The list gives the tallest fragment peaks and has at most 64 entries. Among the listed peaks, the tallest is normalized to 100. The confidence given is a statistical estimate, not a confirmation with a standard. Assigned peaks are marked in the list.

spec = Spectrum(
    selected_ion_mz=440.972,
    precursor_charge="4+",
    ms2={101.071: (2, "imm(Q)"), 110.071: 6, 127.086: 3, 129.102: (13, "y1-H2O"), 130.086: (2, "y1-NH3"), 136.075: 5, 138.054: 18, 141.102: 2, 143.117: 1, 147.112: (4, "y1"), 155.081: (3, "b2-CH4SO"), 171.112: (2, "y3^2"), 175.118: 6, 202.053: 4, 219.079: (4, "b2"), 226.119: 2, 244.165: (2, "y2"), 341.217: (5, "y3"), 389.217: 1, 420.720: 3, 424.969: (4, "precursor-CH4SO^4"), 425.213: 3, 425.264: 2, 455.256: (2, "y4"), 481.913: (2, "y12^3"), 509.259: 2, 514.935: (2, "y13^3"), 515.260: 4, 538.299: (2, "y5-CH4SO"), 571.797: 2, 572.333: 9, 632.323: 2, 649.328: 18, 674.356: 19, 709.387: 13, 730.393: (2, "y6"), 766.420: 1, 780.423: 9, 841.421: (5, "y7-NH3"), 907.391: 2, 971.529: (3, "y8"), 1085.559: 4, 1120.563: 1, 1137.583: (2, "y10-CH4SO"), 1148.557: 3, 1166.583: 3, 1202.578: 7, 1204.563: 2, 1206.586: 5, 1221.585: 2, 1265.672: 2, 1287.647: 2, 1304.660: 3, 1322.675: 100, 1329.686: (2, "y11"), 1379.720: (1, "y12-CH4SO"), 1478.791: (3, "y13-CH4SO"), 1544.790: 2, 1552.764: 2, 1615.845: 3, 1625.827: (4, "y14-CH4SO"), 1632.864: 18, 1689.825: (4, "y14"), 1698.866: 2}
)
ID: AM(+15.99)VNKDDIQKM(+15.99)NPPK, good, 90%
Modified residues: oxidation on M2 and oxidation on M11
Formula: C73H125N21O25S2
Calculated mass: 1759.8597 Da
Matched intensity: 21%
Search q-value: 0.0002
Protein match: Myosin-10 (MYH10, P35580)
Location: 69-83
Taxon: Homo sapiens
Neutral mass: 1759.859 Da
Order taken from the database: K5-D7, I8-Q9, K10-M11

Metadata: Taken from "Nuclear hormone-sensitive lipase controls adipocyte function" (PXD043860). Species of origin: Homo sapiens. Digestion was done with trypsin. The peptides were measured on Q Exactive. Processing: isotope clusters collapsed and converted to charge 1; other peaks left as measured.